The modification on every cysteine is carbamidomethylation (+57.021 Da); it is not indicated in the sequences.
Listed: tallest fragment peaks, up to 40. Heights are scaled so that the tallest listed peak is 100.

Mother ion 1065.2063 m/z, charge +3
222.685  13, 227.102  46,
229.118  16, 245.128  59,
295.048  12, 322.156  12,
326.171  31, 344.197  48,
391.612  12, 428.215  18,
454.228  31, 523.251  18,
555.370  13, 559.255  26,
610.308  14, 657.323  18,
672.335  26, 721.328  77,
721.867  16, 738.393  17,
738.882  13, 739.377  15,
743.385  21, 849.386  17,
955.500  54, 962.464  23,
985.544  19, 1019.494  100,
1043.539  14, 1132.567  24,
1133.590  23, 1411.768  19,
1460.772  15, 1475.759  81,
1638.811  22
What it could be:
#1 MGAEAVLSLLESTVDTTPFVIGLQGNDM(ox)IR (90%)
Precursor error: -2.4 ppm; Neutral mass: 3192.597 Da
Peaks accounted for: 245.128 [internal PF], 344.197 [internal PFV], 559.255 [b6+], 672.335 [b7+], 721.328 [y6+], 738.393 [y13++], 849.386 [y7+], 955.500 [y9-CH4SO+], 962.464 [y8+], 985.544 [b10+], 1019.494 [y9+], 1132.567 [y10+], 1411.768 [y13-CH4SO+], 1475.759 [y13+]

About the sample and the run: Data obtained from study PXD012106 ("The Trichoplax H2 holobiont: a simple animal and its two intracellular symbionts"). The analysed material came from Trichoplax sp. H2. Recorded for this sample: material: whole animals. Proteins were digested with trypsin. Instrument = Q Exactive; fragmentation = HCD.